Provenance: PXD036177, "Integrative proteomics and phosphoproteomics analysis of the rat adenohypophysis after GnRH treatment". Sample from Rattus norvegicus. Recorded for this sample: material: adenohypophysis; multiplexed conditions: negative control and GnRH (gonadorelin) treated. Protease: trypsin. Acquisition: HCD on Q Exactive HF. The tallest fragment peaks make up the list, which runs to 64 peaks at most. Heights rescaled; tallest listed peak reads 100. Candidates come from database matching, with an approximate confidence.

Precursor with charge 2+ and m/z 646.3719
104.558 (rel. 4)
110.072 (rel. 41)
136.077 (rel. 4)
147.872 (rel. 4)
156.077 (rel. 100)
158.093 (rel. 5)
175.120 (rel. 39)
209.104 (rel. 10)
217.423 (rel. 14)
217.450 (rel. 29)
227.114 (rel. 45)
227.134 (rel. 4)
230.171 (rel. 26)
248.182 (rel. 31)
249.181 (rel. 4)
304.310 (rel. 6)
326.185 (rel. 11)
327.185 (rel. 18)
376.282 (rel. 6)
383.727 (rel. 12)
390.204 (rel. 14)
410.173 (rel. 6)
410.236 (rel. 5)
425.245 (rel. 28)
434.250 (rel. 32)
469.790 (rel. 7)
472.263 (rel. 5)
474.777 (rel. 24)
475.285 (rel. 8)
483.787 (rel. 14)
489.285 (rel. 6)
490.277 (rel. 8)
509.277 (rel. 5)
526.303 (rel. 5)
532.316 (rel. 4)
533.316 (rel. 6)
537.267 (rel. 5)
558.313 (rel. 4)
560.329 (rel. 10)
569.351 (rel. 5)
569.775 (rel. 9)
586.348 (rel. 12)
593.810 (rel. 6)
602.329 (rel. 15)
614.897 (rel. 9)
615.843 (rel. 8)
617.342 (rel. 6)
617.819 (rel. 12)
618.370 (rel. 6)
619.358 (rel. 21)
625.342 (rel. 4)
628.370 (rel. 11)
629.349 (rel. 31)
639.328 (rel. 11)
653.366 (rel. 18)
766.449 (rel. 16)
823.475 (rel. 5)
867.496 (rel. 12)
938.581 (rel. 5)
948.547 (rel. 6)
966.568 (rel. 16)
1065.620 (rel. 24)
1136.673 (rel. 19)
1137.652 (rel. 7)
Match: [TMT6plex]-QGTHITVVAH (98%)
Elemental formula: C54[13C]4H95N16[15N]O16
Intensity explained: 53%
Bonds covered: 6 of 9
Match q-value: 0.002
Protein's organism: Rattus norvegicus
Measured neutral mass: 1290.729 Da
Termini: one end was not made by the enzyme
Peak annotations: 156.077 = y1+ | 227.114 = y2+ | 110.072 = immonium H | 434.250 = b6++ | 425.245 = b6-H2O++ | 230.171 = whole tag | 474.777 = b7-H2O++ | 1065.620 = b8+ | 1136.673 = b9+ | 653.366 = b4+ | 966.568 = b7+ | 766.449 = b5+ | 483.787 = b7++ | 867.496 = b6+ | 383.727 = b5++ | 326.185 = y3+ | 209.104 = y2-H2O+ | 560.329 = b9-NH3++ | 533.316 = b8++ | 948.547 = b7-H2O+ | 526.303 = y5+